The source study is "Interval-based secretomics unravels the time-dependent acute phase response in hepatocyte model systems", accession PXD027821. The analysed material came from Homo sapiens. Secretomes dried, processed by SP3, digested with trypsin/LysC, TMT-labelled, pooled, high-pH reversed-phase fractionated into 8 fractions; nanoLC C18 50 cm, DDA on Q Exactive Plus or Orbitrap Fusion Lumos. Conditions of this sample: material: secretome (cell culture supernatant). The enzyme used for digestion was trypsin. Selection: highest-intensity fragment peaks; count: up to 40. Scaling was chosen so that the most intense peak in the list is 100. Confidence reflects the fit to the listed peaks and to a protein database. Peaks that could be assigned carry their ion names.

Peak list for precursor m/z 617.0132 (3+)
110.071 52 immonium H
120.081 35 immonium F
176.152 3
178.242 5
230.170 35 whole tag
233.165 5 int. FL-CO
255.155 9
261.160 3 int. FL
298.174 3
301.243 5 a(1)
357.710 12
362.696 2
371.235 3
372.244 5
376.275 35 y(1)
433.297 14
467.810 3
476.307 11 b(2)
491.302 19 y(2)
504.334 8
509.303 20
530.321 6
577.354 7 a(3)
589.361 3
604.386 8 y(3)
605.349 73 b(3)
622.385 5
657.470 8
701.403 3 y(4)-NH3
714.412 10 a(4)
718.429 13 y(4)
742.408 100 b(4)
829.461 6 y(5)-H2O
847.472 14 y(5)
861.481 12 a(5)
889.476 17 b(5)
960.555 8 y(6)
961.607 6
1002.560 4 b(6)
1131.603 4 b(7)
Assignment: [+229.1629]-VFEHFLENLDK[+229.1629] - firm, 99%
Modifications: a TMT 6/10/11-plex tag on the N-terminus and a TMT 6/10/11-plex tag on K11 | Theoretical neutral mass: 1848.0187 Da | Mass error: -0.5 ppm | Matched intensity: 81% | Bonds covered: 9 of 10 | Source protein: DNA primase small subunit (PRIM1, P49642) | Position in protein: 394-404 | Protein's organism: Homo sapiens | Measured neutral mass: 1848.018 Da | Residues the ladder does not order: V1-F2